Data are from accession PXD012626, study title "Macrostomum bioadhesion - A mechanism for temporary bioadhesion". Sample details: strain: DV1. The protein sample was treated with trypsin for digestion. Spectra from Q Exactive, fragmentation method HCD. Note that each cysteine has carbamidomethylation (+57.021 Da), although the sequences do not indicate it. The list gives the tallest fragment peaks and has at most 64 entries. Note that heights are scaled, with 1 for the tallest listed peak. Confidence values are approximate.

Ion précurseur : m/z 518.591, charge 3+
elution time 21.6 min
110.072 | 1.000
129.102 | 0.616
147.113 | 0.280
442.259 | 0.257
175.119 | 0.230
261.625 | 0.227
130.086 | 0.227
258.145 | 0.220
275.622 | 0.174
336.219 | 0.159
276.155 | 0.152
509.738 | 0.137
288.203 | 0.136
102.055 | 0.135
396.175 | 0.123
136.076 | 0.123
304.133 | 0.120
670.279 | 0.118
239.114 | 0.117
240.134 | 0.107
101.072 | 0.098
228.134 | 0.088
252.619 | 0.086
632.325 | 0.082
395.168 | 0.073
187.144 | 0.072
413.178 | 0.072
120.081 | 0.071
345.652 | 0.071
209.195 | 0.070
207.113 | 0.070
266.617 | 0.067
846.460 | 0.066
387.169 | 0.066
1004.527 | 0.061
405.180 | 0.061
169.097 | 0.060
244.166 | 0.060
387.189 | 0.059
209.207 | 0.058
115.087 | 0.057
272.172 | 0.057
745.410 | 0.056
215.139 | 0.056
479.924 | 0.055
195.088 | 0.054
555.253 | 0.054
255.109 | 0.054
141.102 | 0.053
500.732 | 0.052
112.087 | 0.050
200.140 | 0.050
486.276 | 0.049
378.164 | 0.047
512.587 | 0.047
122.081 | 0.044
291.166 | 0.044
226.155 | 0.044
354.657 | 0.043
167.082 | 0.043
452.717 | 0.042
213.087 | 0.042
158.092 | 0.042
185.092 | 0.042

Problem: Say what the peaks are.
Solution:
  147.113 y1
  276.155 y2
  632.325 y5
  745.410 y6
  846.460 y7
  1004.527 y9
  239.114 b2
  413.178 b4
  275.622 b5++
  304.133 b6++
  354.657 b7++
  405.180 b8++
  129.102 y1-H2O
  130.086 y1-NH3
  258.145 y2-H2O
  387.189 y3-H2O
  395.168 b4-H2O
  266.617 b5-H2O++
  345.652 b7-H2O++
  396.175 b8-H2O++
  452.717 b9-H2O++
  509.738 b10-H2O++
  512.587 precursor-H2O+++
  187.144 internal TL-CO
  195.088 internal HG
  200.140 internal LN-CO
  215.139 internal TL
  228.134 internal LN
  102.055 immonium E
  110.072 immonium H

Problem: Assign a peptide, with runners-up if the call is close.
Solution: HTSSHGTTLNLEEK - 0.99

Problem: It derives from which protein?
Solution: Uncharacterized protein (BOX15_Mlig000803g1, A0A267FCQ4), residues 409 to 422 (not unique: other genes encoding it, 3).

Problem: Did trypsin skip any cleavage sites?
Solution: Count: 0.

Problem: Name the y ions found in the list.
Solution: y1, y2, y5, y6, y7 and y9.